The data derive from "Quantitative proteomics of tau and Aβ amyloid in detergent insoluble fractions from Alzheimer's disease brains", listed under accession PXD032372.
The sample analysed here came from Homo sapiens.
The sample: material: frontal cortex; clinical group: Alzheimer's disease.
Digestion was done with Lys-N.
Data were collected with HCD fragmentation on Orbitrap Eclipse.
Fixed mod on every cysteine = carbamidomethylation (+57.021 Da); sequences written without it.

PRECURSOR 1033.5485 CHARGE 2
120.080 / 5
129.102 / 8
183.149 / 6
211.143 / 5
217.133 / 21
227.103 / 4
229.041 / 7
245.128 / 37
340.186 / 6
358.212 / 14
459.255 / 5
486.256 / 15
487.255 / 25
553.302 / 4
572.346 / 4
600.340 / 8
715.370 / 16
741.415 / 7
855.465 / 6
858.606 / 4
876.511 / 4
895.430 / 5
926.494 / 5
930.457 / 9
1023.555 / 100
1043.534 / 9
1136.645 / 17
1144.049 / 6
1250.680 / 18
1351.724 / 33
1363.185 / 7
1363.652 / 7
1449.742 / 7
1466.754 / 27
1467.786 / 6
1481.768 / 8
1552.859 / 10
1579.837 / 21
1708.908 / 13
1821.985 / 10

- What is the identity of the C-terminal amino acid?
  Glutamate, E.

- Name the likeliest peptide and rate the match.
  1) PFLELDTNLPANRVPAGLE: 99%

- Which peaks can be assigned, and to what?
  486.256,y5
741.415,y7
855.465,y8
926.494,y9
1023.555,y10
1136.645,y11
1250.680,y12
1351.724,y13
1466.754,y14
1579.837,y15
1708.908,y16
1821.985,y17
245.128,b2
358.212,b3
487.255,b4
600.340,b5
715.370,b6
930.457,b8
1043.534,b9
1481.768,b13
1449.742,y14-NH3
217.133,a2
459.255,a4
572.346,a5
183.149,internal LP-CO
211.143,internal LP
120.080,Imm-F

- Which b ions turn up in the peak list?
  b2, b3, b4, b5, b6, b8, b9 and b13.

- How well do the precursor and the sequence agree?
  Since the calculated m/z is 1033.5495, the error works out to -0.9 ppm.

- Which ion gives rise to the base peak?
  m/z 1023.555 = y10; the last 10 residues (PANRVPAGLE), charge 1+.